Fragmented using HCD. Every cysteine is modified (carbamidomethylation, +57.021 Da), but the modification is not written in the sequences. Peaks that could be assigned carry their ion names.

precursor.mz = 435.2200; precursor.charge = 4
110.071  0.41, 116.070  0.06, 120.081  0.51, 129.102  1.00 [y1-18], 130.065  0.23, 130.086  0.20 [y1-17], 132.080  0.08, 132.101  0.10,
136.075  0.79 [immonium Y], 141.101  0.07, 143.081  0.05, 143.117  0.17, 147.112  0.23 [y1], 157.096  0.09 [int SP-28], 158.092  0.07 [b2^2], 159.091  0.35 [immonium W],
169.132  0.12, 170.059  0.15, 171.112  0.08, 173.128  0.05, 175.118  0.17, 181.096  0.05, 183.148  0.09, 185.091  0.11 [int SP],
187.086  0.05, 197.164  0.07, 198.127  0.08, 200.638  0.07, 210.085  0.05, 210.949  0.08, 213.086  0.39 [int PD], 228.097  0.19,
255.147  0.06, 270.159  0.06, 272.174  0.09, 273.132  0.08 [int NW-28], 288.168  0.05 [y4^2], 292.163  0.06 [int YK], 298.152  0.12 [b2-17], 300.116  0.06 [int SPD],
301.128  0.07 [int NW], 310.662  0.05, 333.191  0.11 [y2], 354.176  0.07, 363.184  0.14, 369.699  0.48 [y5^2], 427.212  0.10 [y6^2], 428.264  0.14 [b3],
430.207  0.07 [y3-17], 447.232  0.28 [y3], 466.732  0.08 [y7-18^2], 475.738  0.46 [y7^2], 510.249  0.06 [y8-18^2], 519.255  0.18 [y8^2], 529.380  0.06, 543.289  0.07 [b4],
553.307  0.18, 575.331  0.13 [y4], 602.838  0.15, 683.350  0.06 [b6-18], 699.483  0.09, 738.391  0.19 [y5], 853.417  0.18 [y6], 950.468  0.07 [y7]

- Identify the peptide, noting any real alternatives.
  KWLDGTSPDYKNWK - 98%

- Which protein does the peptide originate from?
  Collectin-12 (COLEC12, Q5KU26), residues 678 to 691.

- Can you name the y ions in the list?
  y1, y2, y3, y4, y5, y6, y7 and y8.